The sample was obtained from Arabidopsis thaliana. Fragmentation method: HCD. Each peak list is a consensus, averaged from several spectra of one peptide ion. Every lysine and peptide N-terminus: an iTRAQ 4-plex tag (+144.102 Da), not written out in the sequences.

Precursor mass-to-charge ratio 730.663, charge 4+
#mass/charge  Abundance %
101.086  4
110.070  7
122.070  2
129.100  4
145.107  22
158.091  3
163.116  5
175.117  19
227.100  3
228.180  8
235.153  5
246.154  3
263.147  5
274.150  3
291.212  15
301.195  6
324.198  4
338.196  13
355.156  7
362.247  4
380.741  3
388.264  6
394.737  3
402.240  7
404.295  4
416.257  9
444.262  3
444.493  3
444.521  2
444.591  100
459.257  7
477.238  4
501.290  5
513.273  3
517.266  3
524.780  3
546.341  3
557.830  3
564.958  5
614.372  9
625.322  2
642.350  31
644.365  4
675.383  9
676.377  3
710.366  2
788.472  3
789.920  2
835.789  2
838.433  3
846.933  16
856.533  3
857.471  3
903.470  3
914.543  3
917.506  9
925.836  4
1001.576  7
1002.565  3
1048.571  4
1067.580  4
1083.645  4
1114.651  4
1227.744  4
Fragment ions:
- 175.117: y1
- 416.257: y3
- 642.350: y5
- 914.543: y6
- 1001.576: y7
- 501.290: y7 2+
- 1114.651: y8
- 557.830: y8 2+
- 1227.744: y9
- 614.372: y9 2+
- 274.150: b1
- 546.341: b2
- 675.383: b3
- 338.196: b3 2+
- 788.472: b4
- 394.737: b4 2+
- 917.506: b5
- 459.257: b5 2+
- 524.780: b6 2+
- 846.933: b10 2+
- 564.958: b10 3+
- 903.470: b11 2+
- 158.091: y1-NH3
- 625.322: y5-NH3
- 838.433: b10-NH3 2+
- 246.154: a1
- 227.100: int PE
- 355.156: int PEQ
- 402.240: int KE
- 517.266: int KED
- 644.365: int KEIE
- 145.107: tag ion
- 676.377: b3 13C
- 1002.565: y7 13C
Leading candidate: EKEIEMQKEDLLSKPEQIR
Posterior probability: 0.99
PTMs: only the fixed ones
Theoretical neutral mass: 2918.6234 Da
Share of listed intensity explained: 51%
Protein's organism: Arabidopsis thaliana